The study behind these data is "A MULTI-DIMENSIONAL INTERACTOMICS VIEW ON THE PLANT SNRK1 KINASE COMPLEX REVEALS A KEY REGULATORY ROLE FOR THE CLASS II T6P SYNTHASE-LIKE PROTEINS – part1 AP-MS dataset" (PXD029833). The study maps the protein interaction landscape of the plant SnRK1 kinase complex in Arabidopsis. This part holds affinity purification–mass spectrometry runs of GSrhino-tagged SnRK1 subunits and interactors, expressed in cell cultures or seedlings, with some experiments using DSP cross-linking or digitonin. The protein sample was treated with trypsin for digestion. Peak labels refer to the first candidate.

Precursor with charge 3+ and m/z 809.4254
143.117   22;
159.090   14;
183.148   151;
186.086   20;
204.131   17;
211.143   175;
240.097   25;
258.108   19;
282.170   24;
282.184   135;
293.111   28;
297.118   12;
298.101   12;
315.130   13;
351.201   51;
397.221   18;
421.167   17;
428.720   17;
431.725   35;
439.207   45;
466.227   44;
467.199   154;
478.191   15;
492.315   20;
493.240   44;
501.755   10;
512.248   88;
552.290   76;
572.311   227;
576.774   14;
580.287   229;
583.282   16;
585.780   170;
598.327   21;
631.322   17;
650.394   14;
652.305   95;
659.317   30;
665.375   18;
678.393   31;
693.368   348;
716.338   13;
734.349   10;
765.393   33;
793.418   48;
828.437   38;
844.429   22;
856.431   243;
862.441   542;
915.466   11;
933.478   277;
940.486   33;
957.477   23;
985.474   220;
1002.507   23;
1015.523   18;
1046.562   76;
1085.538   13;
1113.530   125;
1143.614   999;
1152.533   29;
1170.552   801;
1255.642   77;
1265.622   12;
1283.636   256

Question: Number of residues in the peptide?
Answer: Residue count: 21.

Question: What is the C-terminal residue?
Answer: K = lysine.

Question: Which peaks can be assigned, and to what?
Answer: 1143.614 y10+, 1170.552 b10+, 862.441 y7+, 693.368 b6+, 933.478 y8+, 1283.636 b11+, 856.431 b7+, 580.287 b5+, 572.311 y10++, 985.474 b8+, 211.143 IP internal, 585.780 b10++, 467.199 b4+, 183.148 IP-CO internal, 1113.530 b9+, 652.305 y5+, 512.248 PLWD internal, 1255.642 a11+, 552.290 a5+, 1046.562 y9+, 351.201 y3+, 439.207 a4+, 466.227 y4+, 493.240 b8++, 828.437 a7+, 431.725 y7++, 765.393 y6+, 678.393 PLAPLW internal, 659.317 PLWDF internal, 1152.533 b10-H2O+, 293.111 YE internal, 240.097 EQ-H2O internal, 957.477 a8+, 844.429 y7-H2O+, 492.315 PLAPL internal, 186.086 QG internal, 258.108 EQ internal, 397.221 PLW internal, 665.375 a6+, 204.131 y2+, 421.167 YEQ internal, 428.720 b7++, 478.191 YEQG internal, 159.090 immonium W, 576.774 b10-H2O++, 1085.538 a9+, 315.130 EQG internal, 716.338 PLWDFG internal, 1265.622 b11-H2O+, 297.118 EQG-H2O internal, 915.466 y8-H2O+

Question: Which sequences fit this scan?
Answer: [-17.0265]-QAFHILYEQGIPLAPLWDFGK, probability 0.99

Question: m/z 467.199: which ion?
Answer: Identity of m/z 467.199: b4+ - the first 4 residues (QAFH), charge 1+.

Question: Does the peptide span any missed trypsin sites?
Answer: No, none.

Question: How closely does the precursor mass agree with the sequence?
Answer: Theory gives m/z 809.4230; the error is then +3.0 ppm.

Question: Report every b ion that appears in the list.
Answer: b4, b5, b6, b7, b8, b9, b10 and b11.